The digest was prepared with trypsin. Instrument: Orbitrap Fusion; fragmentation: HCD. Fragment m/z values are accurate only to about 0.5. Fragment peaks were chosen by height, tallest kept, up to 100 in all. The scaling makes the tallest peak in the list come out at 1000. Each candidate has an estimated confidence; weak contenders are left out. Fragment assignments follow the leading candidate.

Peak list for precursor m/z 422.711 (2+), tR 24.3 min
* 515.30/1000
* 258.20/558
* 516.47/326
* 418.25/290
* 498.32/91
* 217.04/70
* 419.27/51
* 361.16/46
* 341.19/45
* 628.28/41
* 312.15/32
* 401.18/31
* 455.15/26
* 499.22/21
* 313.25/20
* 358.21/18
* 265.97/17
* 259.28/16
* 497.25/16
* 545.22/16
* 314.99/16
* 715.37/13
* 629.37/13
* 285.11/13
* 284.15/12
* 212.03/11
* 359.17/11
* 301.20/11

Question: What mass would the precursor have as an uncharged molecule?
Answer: 843.407 Da, calculated as (m/z − 1.00728) × 2.

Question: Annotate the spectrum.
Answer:
y3	361.16
y4	418.25
y5	515.30
y5++	258.20
y6	628.28
b2	217.04
y4-NH3	401.18
y5-NH3	498.32
b3-H2O	312.15
y4 13C	419.27
y5-NH3 13C	499.22
y5 13C	516.47
y6 13C	629.37

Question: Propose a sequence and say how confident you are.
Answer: ESIPGGER
Estimated confidence: near certain, 99%

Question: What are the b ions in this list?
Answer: b2.

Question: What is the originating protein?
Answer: Lipoyl synthase, mitochondrial (LIP1, Q9ZWT1), residues 79 to 86; the same sequence is also encoded elsewhere (other genes: 1).

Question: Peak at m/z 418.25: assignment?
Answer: What appears at m/z 418.25 is y4, namely the last 4 residues (GGER), charge 1+.